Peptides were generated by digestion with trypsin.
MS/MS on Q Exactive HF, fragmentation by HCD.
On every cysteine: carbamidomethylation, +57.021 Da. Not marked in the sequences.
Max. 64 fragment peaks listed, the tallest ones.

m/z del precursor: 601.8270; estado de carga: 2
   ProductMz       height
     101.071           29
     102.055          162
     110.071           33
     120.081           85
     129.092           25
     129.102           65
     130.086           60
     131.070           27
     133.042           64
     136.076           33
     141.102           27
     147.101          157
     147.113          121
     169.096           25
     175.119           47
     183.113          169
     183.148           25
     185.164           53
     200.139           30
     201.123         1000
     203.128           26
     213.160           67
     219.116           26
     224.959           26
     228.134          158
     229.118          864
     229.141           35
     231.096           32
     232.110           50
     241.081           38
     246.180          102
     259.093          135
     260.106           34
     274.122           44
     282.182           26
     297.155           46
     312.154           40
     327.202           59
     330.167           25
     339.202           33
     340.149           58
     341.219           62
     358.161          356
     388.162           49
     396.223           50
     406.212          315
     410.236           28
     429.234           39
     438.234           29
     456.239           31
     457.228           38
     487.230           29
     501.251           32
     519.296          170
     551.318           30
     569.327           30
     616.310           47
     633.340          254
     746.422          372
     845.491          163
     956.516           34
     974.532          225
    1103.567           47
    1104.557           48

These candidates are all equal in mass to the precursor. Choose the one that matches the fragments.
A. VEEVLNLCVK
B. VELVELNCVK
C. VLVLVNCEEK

A, namely VEEVLNLCVK. The number of matched b and y ions is 12 for A, 7 for B and 3 for C.

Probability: 99%
Matched peaks: 102.055 (immonium E), 129.102 (y1-H2O), 130.086 (y1-NH3), 133.042 (immonium C(cam)), 147.113 (y1), 185.164 (internal-VL-CO), 200.139 (internal-LN-CO), 201.123 (a2), 213.160 (internal-VL), 228.134 (internal-LN), 229.118 (b2), 231.096 (internal-EE-CO), 232.110 (internal-CV-CO), 241.081 (internal-EE-H2O), 246.180 (y2), 259.093 (internal-EE), 260.106 (internal-CV), 274.122 (internal-LC), 327.202 (internal-VLN), 330.167 (a3), 340.149 (b3-H2O), 341.219 (internal-LNL), 358.161 (b3), 388.162 (internal-NLC), 406.212 (y3), 429.234 (a4), 457.228 (b4), 487.230 (internal-NLCV), 501.251 (internal-LNLC), 519.296 (y4), 616.310 (y5-NH3), 633.340 (y5), 746.422 (y6), 845.491 (y7), 956.516 (y8-H2O), 974.532 (y8), 1103.567 (y9)